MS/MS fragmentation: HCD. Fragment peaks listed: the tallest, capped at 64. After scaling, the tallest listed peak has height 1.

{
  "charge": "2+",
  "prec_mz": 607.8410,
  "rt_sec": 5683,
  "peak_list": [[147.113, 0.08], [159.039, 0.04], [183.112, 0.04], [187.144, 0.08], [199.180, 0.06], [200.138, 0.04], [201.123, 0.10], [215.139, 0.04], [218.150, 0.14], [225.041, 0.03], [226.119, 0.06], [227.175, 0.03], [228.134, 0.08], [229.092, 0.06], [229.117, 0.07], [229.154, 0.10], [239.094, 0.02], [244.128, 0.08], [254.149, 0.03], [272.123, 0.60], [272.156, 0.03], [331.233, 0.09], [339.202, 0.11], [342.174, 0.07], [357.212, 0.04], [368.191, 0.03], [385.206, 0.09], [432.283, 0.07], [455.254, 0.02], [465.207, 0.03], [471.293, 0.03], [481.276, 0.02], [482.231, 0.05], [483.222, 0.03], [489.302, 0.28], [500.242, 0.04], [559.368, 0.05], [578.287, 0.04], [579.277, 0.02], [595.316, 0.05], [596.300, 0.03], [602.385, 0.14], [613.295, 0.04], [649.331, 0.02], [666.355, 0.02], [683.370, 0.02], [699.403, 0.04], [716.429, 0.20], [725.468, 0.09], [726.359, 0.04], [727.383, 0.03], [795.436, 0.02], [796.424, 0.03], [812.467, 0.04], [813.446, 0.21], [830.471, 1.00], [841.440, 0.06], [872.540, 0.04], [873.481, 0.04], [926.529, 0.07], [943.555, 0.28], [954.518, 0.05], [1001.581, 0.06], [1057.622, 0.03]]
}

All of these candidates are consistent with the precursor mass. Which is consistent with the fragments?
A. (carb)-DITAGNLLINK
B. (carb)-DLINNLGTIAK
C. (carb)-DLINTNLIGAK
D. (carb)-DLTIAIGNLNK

B fits best.

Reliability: 0.99
Explained peaks: 147.113 is y1, 218.150 is y2, 331.233 is y3, 432.283 is y4, 489.302 is y5, 602.385 is y6, 716.429 is y7, 830.471 is y8, 943.555 is y9, 159.039 is b1, 272.123 is b2, 385.206 is b3, 613.295 is b5, 200.138 is y2-H2O, 201.123 is y2-NH3, 471.293 is y5-H2O, 699.403 is y7-NH3, 812.467 is y8-H2O, 813.446 is y8-NH3, 926.529 is y9-NH3, 244.128 is a2, 357.212 is a3, 187.144 is internal-TI-CO, 199.180 is internal-LI-CO, 215.139 is internal-TI, 227.175 is internal-LI, 228.134 is internal-IN, 229.092 is internal-NN, 342.174 is internal-INN